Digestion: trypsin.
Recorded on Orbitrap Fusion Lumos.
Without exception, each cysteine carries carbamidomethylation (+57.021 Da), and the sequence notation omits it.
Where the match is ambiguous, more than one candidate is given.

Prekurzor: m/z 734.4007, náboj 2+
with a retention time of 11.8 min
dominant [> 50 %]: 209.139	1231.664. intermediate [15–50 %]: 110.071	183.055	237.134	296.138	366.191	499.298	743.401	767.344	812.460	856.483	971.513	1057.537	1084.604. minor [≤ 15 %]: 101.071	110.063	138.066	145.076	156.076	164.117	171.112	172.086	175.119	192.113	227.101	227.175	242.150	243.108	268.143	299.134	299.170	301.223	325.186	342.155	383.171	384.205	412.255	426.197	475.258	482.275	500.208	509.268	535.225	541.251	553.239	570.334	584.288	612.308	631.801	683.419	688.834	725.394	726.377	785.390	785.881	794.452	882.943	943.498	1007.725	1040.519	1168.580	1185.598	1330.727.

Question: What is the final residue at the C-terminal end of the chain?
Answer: Arginine, R.

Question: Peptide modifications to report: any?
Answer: Nope.

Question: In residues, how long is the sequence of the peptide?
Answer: Its length is 12 residues.

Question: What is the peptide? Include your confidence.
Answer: {"HVFIDLPTLQER": 0.99}

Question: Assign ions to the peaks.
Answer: 175.119: y1, 743.401: y6, 856.483: y7, 971.513: y8, 1084.604: y9, 1231.664: y10, 1330.727: y11, 237.134: b2, 384.205: b3, 612.308: b5, 725.394: b6, 726.377: y6-NH3, 366.191: b3-H2O, 209.139: a2, 242.150: internal-LQ, 101.071: Q immonium, 110.071: H immonium

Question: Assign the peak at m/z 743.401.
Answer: Peak m/z 743.401 -> y6: the last 6 residues (PTLQER), charge 1+.

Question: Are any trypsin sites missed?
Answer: Missed sites: 0.

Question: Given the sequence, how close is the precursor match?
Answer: By calculation the m/z is 734.4014, which means an error of -0.9 ppm.

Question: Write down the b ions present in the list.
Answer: b2, b3, b5 and b6.